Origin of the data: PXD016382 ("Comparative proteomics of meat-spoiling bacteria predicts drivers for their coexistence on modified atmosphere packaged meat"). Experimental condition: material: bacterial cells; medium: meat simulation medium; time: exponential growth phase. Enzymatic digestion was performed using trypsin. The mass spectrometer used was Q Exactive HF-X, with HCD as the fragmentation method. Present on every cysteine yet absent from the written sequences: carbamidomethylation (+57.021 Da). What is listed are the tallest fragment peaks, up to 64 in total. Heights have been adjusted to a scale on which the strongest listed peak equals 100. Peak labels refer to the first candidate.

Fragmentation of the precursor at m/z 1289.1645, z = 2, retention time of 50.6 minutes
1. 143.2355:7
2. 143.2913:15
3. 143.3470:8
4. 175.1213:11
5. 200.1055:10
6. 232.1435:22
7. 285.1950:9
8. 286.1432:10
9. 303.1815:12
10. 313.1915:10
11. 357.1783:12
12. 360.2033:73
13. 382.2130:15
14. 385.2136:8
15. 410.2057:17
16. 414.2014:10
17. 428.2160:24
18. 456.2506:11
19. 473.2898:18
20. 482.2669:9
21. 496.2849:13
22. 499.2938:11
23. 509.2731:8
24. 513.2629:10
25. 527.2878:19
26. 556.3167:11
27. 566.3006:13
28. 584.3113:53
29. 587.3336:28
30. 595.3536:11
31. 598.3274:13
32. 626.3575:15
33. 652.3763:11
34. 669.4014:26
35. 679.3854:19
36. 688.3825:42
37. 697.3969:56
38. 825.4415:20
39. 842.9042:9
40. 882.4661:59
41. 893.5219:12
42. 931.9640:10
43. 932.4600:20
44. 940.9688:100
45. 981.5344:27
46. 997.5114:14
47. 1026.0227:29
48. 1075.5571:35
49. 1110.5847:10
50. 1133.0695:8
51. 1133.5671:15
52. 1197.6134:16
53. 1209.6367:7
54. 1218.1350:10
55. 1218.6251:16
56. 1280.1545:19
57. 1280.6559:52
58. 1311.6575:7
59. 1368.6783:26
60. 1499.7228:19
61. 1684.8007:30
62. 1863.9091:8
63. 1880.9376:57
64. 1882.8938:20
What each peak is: 175.12 [y1]; 232.14 [y2]; 303.18 [y3]; 360.20 [y4]; 473.29 [y5]; 587.33 [y6]; 688.38 [y7]; 825.44 [y8]; 882.47 [y9]; 981.53 [y10]; 1110.58 [y11]; 1197.61 [y12]; 1311.66 [y13]; 1368.68 [y14]; 1499.72 [y15]; 1684.80 [y17]; 842.90 [y17^2+]; 1880.94 [y19]; 940.97 [y19^2+]; 997.51 [y20^2+]; 1026.02 [y21^2+]; 1075.56 [y22^2+]; 1133.07 [y23^2+]; 1218.14 [y25^2+]; 200.11 [b3]; 313.19 [b4]; 428.22 [b5]; 527.29 [b6]; 584.31 [b7]; 697.40 [b8]; 893.52 [b10]; 1209.64 [b13]; 1863.91 [y19-NH3]; 931.96 [y19-H2O^2+]; 932.46 [y19-NH3^2+]; 410.21 [b5-H2O]; 509.27 [b6-H2O]; 566.30 [b7-H2O]; 679.39 [b8-H2O]; 285.20 [a4]; 499.29 [a6]; 556.32 [a7]; 669.40 [a8]; 1280.15 [precursor-H2O^2+]; 1280.66 [precursor-NH3^2+]; 286.14 [int GLD]; 382.21 [int PVGQ]; 385.21 [int GLDV]; 1133.57 [y23^2+ isotope]
Candidate: AAGLDVGLPVGQMGNSEVGHTNIGAGR, secure
Chemical formula: C107H177N35O37S | Theoretical neutral mass: 2576.2765 Da | Explained intensity: 86% | Bonds covered: 23 of 26 | Residues the ladder does not order: P9-V10, G11-Q12